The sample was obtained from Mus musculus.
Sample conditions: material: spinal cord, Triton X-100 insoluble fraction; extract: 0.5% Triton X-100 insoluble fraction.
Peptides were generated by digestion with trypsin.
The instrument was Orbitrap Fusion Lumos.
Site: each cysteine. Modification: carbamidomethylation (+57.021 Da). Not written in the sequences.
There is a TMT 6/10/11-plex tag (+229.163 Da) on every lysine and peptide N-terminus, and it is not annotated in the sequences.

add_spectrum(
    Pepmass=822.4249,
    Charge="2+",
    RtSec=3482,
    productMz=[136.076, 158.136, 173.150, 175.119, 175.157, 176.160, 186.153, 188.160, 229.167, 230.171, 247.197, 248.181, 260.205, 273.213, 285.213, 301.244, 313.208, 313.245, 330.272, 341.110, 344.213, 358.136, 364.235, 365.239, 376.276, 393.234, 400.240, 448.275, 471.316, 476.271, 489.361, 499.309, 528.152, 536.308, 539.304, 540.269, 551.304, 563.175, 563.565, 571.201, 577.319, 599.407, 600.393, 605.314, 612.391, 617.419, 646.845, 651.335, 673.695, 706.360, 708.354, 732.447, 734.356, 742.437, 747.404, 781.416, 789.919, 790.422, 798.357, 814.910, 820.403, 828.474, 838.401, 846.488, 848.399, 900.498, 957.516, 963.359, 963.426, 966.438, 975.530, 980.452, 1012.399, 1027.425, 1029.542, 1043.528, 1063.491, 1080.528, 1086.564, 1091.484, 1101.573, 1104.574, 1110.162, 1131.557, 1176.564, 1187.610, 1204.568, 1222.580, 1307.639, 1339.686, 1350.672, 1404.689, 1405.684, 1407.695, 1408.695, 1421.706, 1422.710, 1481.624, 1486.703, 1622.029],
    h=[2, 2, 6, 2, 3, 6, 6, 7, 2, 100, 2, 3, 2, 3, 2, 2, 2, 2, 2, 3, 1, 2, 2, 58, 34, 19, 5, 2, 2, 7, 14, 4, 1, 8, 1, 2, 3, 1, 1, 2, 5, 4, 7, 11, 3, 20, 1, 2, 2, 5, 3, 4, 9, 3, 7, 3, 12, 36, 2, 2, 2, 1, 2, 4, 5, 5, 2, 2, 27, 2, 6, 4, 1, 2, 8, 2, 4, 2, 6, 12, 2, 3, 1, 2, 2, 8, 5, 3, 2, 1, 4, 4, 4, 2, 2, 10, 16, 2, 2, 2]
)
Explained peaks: y1 (376.276) | y2 (489.361) | y3 (617.419) | y4 (732.447) | y5 (846.488) | y6 (975.530) | y7 (1104.574) | b1 (393.234) | b2 (540.269) | b4 (798.357) | b6 (1027.425) | y3-H2O (599.407) | y3-NH3 (600.393) | y5-H2O (828.474) | y6-H2O (957.516) | y7-H2O (1086.564) | y8-CH4SO (1187.610) | b2-CH4SO (476.271) | b3-CH4SO (605.314) | b4-CH4SO (734.356) | b5-CH4SO (848.399) | b6-CH4SO (963.426) | b7-CH4SO (1091.484) | b8-CH4SO (1204.568) | a1 (365.239) | precursor-CH4SO(2+) (790.422) | int NDQ (358.136) | imm Y (136.076) | intact tag (230.171)
Suggested sequence: YM[+15.9949]EENDQLK (0.99)
Modified residues: oxidation on M2; Calculated mass: 1642.8278 Da; Precursor mass error: +4.5 ppm; Share of listed intensity explained: 64%; From protein: B-cell receptor-associated protein 31 (Bcap31, Q61335); Location: 150-158; Neutral mass: 1642.835 Da; Residues the ladder does not order: none